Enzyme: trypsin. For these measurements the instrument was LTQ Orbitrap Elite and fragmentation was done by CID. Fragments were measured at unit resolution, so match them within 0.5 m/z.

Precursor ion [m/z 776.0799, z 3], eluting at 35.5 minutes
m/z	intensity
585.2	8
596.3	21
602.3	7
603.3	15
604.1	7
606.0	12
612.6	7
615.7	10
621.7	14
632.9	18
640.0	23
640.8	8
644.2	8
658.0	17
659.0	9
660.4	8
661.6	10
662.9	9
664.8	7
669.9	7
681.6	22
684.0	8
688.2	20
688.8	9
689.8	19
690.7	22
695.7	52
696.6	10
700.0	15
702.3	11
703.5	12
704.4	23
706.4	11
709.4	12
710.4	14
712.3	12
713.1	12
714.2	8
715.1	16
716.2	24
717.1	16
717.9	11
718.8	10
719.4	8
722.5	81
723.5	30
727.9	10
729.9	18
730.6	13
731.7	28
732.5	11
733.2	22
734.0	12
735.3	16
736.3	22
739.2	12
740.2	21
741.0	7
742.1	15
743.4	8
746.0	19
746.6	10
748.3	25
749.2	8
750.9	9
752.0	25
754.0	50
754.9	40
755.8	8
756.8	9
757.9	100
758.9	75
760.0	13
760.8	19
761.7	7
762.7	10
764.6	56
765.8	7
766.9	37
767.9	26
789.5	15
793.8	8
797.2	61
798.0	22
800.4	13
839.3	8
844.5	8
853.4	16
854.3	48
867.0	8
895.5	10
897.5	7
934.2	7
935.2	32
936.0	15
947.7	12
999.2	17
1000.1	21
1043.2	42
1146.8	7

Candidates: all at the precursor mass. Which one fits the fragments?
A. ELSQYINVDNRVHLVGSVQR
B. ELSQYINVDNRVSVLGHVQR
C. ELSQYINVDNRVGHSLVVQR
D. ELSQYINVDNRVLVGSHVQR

Answer: B
Per candidate, the matched b and y ions number 13 for A, 15 for B, 12 for C and 12 for D.

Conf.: 99%
Ions assigned:
| m/z | ion |
|---|---|
| 596.3 | y5 |
| 632.9 | y11(2+) |
| 695.7 | y18(3+) |
| 709.4 | y6 |
| 797.2 | y14(2+) |
| 895.5 | y8 |
| 935.2 | y16(2+) |
| 999.2 | y17(2+) |